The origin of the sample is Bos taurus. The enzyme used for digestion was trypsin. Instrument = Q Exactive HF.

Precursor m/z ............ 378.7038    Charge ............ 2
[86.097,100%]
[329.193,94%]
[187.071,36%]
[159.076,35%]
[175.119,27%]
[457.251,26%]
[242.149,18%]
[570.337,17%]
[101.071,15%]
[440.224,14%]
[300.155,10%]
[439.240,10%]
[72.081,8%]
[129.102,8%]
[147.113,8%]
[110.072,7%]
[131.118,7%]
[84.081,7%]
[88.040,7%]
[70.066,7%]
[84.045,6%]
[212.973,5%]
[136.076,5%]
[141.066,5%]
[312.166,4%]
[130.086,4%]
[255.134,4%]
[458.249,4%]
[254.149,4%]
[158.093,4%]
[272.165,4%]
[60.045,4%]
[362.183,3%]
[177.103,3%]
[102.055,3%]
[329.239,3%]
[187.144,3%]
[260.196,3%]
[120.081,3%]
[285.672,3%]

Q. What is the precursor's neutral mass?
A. The m/z less the proton mass (1.00728), all multiplied by 2, is 755.393 Da.

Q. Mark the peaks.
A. 70.066 (Imm-P) | 84.045 (Imm-Q-NH3) | 86.097 (Imm-L/I) | 88.040 (a1) | 101.071 (Imm-Q) | 158.093 (y1-NH3) | 159.076 (a2) | 175.119 (y1) | 187.071 (b2) | 242.149 (int(LQ)) | 285.672 (y5^2+) | 300.155 (b3) | 312.166 (y3-NH3) | 329.193 (y3) | 439.240 (y4-H2O) | 440.224 (y4-NH3) | 457.251 (y4) | 570.337 (y5)

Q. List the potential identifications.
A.
#1 DALQPGR | 0.95

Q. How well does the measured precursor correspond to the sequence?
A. The error is +0.6 ppm, given a calculated m/z of 378.7036.

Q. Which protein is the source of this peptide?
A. Fructose-1,6-bisphosphatase isozyme 2 (FBP2, Q2KJJ9), residues 152 to 158 (other genes whose proteins hold it: 2).